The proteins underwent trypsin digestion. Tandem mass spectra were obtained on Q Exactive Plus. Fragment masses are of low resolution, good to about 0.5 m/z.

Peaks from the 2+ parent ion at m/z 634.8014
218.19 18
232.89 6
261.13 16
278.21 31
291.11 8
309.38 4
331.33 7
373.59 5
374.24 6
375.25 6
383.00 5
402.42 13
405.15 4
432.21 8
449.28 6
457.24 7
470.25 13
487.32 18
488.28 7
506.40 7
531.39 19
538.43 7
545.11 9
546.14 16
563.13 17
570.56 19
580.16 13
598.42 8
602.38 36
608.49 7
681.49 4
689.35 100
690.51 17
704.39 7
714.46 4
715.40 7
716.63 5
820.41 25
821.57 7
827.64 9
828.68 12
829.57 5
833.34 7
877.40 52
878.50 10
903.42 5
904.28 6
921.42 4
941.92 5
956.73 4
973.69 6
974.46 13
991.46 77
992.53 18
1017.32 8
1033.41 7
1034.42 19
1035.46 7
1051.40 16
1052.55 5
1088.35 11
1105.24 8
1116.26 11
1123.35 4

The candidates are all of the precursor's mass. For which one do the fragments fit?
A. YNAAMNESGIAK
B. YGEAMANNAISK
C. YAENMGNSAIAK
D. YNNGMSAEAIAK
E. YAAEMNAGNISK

Result: D, YNNGMSAEAIAK. For the b and y ions, the match counts are 6 for A, 2 for B, 6 for C, 14 for D and 3 for E.

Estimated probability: 99%
Assignments: 218.19: y2 +AK; 331.33: y3 +I; 531.39: y5 +EA; 602.38: y6 +A; 689.35: y7 +S; 820.41: y8 +M; 877.40: y9 +G; 991.46: y10 +N; 278.21: b2 +YN; 449.28: b4 +NG; 580.16: b5 +M; 1051.40: b10; 974.46: y10-17; 487.32: y10-18^2; 261.13: b2-17; 374.24: b3-18; 375.25: b3-17; 432.21: b4-17; 563.13: b5-17; 921.42: b9-17; 1033.41: b10-18; 1034.42: b10-17; 690.51: y7+i; 821.57: y8+i; 878.50: y9+i; 992.53: y10+i; 1035.46: b10-17+i; 1052.55: b10+i